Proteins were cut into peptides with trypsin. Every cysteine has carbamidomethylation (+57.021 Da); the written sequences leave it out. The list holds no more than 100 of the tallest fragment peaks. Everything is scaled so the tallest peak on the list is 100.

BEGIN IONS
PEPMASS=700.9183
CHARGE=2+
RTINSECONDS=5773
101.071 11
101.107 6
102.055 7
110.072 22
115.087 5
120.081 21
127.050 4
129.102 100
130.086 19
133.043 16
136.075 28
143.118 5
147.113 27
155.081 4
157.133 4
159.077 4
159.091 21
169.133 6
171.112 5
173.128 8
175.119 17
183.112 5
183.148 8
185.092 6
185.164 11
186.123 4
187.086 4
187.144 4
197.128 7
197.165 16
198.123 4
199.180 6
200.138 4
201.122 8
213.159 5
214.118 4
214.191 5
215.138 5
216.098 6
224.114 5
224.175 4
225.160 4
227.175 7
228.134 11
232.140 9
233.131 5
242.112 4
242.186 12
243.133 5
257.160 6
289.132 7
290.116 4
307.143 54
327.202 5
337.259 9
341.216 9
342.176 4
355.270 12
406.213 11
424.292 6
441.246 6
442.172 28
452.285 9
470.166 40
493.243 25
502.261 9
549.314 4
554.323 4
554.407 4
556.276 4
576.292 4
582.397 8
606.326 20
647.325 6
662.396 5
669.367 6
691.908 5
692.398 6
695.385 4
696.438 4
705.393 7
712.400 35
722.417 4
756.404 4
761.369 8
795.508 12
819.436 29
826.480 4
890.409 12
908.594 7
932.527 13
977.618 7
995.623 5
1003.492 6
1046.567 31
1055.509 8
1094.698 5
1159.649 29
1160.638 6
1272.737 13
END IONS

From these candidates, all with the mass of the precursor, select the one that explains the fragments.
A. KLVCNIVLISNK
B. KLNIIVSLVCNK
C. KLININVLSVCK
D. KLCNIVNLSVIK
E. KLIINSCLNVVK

KLININVLSVCK, listed as C.

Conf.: 99%
Ions assigned:
a1 101.11
y1-H2O 129.10
y1-NH3 130.09
imm. C(cam) 133.04
y1 147.11
a2 214.19
b2-H2O 224.18
b2-NH3 225.16
b2 242.19
y2-H2O 289.13
y2-NH3 290.12
y2 307.14
INV internal 327.20
b3-H2O 337.26
LIN internal 341.22
NIN internal 342.18
b3 355.27
y3 406.21
NINV internal 441.25
b4-NH3 452.29
y4 493.24
b5 582.40
y5 606.33
p-H2O(2+) 691.91
p-NH3(2+) 692.40
b6 696.44
y6 705.39
b7 795.51
y7 819.44
b8 908.59
y8 932.53
b9-H2O 977.62
b9 995.62
y9 1046.57
b10 1094.70
y10 1159.65
y11 1272.74